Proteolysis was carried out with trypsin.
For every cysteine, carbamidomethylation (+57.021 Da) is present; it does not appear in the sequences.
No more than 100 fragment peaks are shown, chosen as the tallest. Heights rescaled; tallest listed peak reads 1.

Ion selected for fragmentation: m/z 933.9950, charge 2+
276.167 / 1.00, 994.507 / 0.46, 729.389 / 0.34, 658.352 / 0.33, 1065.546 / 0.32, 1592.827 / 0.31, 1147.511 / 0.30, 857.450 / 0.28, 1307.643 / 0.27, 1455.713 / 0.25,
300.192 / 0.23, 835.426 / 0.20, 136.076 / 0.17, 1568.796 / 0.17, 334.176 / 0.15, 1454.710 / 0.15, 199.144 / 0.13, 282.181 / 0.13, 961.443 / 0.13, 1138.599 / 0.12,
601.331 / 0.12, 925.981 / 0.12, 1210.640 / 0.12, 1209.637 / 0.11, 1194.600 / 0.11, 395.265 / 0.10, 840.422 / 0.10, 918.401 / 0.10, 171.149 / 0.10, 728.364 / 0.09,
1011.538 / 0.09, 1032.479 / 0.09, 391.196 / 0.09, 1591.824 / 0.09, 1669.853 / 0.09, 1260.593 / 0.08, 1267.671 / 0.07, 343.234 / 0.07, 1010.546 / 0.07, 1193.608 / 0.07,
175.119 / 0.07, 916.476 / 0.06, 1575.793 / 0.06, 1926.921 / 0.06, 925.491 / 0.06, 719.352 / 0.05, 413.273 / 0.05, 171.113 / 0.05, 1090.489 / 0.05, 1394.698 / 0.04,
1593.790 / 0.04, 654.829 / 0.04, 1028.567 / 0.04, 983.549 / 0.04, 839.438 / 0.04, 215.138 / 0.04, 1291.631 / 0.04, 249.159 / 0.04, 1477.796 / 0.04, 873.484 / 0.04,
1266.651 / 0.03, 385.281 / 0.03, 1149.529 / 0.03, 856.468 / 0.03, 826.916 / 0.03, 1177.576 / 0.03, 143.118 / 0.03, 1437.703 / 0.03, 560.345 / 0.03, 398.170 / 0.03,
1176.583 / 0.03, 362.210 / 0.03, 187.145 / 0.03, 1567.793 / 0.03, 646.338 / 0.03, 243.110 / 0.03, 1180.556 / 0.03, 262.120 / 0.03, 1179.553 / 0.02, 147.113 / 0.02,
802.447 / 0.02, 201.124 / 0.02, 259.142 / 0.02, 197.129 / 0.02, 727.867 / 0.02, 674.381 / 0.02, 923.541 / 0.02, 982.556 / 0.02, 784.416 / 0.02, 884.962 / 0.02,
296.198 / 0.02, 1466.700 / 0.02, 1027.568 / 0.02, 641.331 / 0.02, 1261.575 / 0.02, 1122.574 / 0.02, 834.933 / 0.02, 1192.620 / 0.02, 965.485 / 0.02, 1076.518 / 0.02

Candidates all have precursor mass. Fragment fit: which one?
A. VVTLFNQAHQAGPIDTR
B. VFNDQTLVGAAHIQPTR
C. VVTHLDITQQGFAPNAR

Select A (VVTLFNQAHQAGPIDTR). Matched b and y ions per candidate: 27 for A, 3 for B and 7 for C.

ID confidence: near certain, 99%
Annotated peaks:
171.149: a2+
175.119: y1+
187.145: TL-CO internal
197.129: TL-H2O internal
199.144: b2+
201.124: VT internal
215.138: TL internal
243.110: NQ internal
259.142: y2-NH3+
262.120: FN internal
276.167: y2+
282.181: b3-H2O+
300.192: b3+
362.210: TLF internal
385.281: a4+
391.196: y3+
395.265: b4-H2O+
413.273: b4+
560.345: b5+
601.331: y5+
641.331: y6-NH3+
658.352: y6+
674.381: b6+
719.352: y13-NH3++
727.867: y13++
729.389: y7+
802.447: b7+
834.933: y15++
839.438: y8-H2O+
840.422: y8-NH3+
856.468: b8-NH3+
857.450: y8+
873.484: b8+
925.491: precursor-NH3++
994.507: y9+
1010.546: b9+
1065.546: y10+
1138.599: b10+
1176.583: y11-NH3+
1177.576: y11-NH3+ M+1
1192.620: b11-NH3+
1193.608: y11+
1209.637: b11+
1210.640: b11+ M+1
1266.651: b12+
1307.643: y12+
1437.703: y13-NH3+
1454.710: y13+
1455.713: y13+ M+1
1567.793: y14+
1591.824: b15+